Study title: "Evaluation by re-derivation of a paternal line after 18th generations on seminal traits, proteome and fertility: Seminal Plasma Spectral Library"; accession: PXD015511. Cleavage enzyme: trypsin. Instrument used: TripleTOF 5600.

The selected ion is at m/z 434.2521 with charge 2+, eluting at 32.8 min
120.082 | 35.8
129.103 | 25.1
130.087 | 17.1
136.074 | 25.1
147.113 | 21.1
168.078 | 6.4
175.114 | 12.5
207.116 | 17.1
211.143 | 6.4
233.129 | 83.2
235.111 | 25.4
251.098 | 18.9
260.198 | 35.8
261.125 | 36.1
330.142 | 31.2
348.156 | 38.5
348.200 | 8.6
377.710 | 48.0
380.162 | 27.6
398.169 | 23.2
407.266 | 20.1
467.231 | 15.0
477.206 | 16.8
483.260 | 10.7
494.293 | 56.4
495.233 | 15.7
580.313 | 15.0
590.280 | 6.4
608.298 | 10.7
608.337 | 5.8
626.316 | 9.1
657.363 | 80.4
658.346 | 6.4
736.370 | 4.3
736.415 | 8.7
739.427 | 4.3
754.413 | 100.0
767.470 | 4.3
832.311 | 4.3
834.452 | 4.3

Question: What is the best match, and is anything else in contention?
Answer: IPYSFLK
ID confidence: confident, 99%

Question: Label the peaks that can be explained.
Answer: 147.11 = y1, 260.20 = y2, 407.27 = y3, 494.29 = y4, 657.36 = y5, 754.41 = y6, 377.71 = y6^2, 211.14 = b2, 608.30 = b5, 129.10 = y1-18, 130.09 = y1-17, 736.42 = y6-18, 580.31 = a5, 233.13 = int PY-28, 261.13 = int PY, 330.14 = int PYS-18, 348.16 = int PYS, 380.16 = int YSF-18, 398.17 = int YSF, 120.08 = imm(F), 136.07 = imm(Y)

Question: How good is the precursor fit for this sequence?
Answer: The calculated m/z is 434.2524, so the error is -0.6 ppm.